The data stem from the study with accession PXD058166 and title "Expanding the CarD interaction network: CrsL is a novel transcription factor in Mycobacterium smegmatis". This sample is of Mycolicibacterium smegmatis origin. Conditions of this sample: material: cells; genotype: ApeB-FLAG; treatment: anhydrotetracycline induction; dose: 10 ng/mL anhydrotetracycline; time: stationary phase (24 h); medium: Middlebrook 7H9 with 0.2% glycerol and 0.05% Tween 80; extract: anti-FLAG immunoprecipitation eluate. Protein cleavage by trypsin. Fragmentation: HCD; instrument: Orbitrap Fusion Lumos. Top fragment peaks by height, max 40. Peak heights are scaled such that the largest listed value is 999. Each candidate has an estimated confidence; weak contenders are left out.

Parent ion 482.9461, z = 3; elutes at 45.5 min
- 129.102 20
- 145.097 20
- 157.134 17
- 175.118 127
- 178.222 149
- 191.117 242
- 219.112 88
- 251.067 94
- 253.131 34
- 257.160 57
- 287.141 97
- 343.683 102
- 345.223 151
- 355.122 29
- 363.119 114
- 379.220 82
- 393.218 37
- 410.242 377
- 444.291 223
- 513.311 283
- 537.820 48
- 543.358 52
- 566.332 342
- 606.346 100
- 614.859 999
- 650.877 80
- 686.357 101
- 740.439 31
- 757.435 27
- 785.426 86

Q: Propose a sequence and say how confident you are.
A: FAPGFRDLVVAVR
How sure: confident, 99%

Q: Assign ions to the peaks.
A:
- y(1), 175.118
- y(3), 345.223
- y(4), 444.291
- y(5), 543.358
- y(9)++, 537.820
- y(10)++, 566.332
- y(11)++, 614.859
- y(11)+++, 410.242
- b(2), 219.112
- y(2)-NH3, 257.160
- y(11)-NH3++, 606.346
- a(2), 191.117
- internal PGFRDL, 686.357